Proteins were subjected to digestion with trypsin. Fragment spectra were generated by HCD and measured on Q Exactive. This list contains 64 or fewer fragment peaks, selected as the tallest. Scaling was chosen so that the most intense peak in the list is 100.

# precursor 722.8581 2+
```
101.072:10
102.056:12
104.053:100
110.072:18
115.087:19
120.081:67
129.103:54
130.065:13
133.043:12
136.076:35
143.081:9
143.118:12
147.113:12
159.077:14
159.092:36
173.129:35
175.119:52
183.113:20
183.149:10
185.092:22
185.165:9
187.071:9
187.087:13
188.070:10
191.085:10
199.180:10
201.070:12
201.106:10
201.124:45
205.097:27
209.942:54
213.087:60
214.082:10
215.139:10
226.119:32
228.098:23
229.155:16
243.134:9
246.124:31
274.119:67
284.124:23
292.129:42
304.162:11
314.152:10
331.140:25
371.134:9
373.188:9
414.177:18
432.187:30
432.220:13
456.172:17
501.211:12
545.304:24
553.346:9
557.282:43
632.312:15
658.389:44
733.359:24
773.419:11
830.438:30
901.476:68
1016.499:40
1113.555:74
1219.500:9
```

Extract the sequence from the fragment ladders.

The precursor at m/z 722.8581 with charge 2+ has a neutral mass of 1443.702 Da.

The y ions, taken from the C-terminus, build up from water plus a proton (19.018):
y1 175.119: +156.101 = R
y2 304.162: +129.043 = E
y3 432.220: +128.058 = Q
y4 545.304: +113.084 = L/I
y5 658.389: +113.085 = L/I
y6 773.419: +115.030 = D
y7 830.438: +57.019 = G
y8 901.476: +71.038 = A
y9 1016.499: +115.023 = D
y10 1113.555: +97.056 = P
Spacing between the final y ion and MH+: 331.15 = a gap of unknown composition

These singly charged ions give only part of the sequence: <gap 331.15>PDAGDLLQER. Leu and Ile weigh the same, so both are written L.

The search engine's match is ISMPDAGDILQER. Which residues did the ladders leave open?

331.15: ISM, 331.157 by calculation
The whole peptide comes to 1443.703 Da, against 1443.702 measured.

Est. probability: 99%
Fragment annotation:
- 101.072: Imm-Q
- 102.056: Imm-E
- 104.053: Imm-M
- 173.129: a_2
- 175.119: y_1
- 183.113: b_2-H2O
- 201.124: b_2
- 284.124: internal PDA
- 304.162: y_2
- 314.152: b_3-H2O
- 432.220: y_3
- 456.172: internal PDAGD
- 545.304: y_4
- 557.282: y_10++
- 658.389: y_5
- 773.419: y_6
- 830.438: y_7
- 901.476: y_8
- 1016.499: y_9
- 1113.555: y_10